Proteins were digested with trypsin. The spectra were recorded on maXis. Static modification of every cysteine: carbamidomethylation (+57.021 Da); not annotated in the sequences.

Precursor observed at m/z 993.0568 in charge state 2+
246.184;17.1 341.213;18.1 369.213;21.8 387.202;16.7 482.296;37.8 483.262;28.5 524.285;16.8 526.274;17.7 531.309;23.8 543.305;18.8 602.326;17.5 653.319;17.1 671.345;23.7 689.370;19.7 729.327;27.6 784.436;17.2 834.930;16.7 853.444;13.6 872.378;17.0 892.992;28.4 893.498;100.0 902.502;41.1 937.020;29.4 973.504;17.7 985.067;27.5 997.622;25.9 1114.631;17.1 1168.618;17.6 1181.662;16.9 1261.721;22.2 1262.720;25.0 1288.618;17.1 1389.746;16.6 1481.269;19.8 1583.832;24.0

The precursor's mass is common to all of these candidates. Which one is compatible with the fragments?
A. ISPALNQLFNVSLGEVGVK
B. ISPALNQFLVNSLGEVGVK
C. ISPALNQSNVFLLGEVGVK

Choice B, ISPALNQFLVNSLGEVGVK. Matched b and y ions by option: 8 for A, 10 for B and 8 for C.

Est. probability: 99%
Interpreted peaks: 902.502 is y9, 482.296 is b5, 892.992 is y17^2, 1262.720 is y12 M+1, 1583.832 is b15, 531.309 is y5, 671.345 is internal PALNQF, 1261.721 is y12, 369.213 is b4, 246.184 is y2, 1114.631 is y11, 1389.746 is y13, 853.444 is b8-H2O